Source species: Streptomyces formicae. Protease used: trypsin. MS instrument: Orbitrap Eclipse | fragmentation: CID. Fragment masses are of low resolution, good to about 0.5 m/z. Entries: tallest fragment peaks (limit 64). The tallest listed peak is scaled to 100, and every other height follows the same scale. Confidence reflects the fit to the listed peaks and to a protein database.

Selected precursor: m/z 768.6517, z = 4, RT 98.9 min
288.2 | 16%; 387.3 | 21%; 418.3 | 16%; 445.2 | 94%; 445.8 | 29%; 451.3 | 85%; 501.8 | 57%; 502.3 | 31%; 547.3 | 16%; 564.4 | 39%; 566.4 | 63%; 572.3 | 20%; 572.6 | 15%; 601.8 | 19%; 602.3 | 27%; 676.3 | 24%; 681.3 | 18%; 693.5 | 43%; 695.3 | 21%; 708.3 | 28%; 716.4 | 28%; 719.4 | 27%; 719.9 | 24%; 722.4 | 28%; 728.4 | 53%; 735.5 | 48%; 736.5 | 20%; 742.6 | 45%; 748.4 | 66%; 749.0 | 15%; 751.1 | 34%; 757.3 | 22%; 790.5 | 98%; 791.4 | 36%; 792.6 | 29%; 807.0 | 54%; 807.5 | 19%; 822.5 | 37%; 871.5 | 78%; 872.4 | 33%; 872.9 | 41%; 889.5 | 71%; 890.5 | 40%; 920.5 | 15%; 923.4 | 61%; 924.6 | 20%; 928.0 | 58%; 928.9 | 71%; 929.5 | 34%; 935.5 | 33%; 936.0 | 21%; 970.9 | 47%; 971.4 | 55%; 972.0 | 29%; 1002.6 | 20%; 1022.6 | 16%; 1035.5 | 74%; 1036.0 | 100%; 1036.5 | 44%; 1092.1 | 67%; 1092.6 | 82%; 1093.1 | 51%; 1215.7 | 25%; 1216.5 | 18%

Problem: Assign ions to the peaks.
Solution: 288.2: y2, 387.3: y3, 418.3: b1, 547.3: b2, 572.3: y5, 676.3: b3, 735.5: y6, 736.5: y6 13C, 757.3: y13++, 790.5: b4, 791.4: b4 13C, 822.5: y7, 872.9: b14++, 889.5: b5, 890.5: b5 13C, 923.4: y8, 924.6: y8 13C, 928.9: b15++, 935.5: y17++, 971.4: y18++, 1002.6: b6, 1035.5: y19++, 1092.1: y20++, 1215.7: y10, 1216.5: y10 13C

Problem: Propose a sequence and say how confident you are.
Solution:
#1 (tmtpro)-IEENVLEANDGAALIYETSYNAVIR (confident)

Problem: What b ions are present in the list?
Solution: b1, b2, b3, b4, b5, b6, b14 and b15.

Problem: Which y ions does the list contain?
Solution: y2, y3, y5, y6, y7, y8, y10, y13, y17, y18, y19 and y20.

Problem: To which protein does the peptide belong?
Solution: Lipoprotein (KY5_0159c, A0A291Q0Z9), residues 275 to 299.

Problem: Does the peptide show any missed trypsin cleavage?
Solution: It has none.